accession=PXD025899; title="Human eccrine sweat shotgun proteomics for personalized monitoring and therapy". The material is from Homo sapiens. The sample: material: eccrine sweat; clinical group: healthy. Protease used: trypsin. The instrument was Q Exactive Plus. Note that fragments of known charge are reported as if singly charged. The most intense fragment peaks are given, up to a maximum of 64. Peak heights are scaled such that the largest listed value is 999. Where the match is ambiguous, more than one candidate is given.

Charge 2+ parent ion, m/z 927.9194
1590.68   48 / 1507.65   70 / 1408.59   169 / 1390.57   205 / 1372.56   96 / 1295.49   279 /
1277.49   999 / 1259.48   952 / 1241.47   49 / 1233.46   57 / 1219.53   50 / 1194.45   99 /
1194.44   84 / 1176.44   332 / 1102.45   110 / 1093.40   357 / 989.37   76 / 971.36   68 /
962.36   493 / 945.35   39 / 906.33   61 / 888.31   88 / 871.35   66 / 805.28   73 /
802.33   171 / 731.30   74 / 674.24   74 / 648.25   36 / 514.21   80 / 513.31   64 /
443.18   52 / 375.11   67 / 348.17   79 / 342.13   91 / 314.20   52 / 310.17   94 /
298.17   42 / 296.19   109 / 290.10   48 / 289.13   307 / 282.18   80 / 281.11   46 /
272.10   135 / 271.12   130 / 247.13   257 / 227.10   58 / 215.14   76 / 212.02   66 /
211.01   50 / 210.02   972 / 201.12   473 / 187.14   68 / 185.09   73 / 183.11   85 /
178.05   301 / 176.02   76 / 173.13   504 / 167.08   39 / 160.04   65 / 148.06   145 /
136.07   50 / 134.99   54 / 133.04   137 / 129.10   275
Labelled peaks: y1 +E (148.06), y2 +V (247.13), y3 +T (348.17), b2 +C[Carbamidomethyl]K (289.13), b6 (731.30), b7 +A (802.33), b8 +C[Carbamidomethyl] (962.36), b9 +M (1093.40), b10 +T (1194.45), b11 +T (1295.49), b11++ (648.25), b12 +L (1408.59), b13 +V (1507.65), b2-H2O (271.12), b2-NH3 (272.10), b10-H2O (1176.44), b11-H2O (1277.49), b12-H2O (1390.57), b14-H2O (1590.68), a1 (133.04), internal VT-CO (173.13), internal VT-H2O (183.11), internal TL-CO (187.14), internal VT (201.12), internal TL (215.14), internal PE (227.10), internal TLV-H2O (296.19), internal TLV (314.20), internal PED (342.13), internal PEDT (443.18), internal PEDTAC[Carbamidomethyl] (674.24)
Interpretation: C[Carbamidomethyl]KPEDTAC[Carbamidomethyl]MTTLVTVE
ID confidence: very likely, 95%
Chemical formula: C75H127N19O29S3
Calculated mass: 1853.8209 Da
Intensity explained: 58%
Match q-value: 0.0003
Protein: Secreted Ly-6/uPAR-related protein 1 (SLURP1, P55000)
Peptide ends: one end was not made by the enzyme
Residues the ladder does not order: C1-K2, P3-T6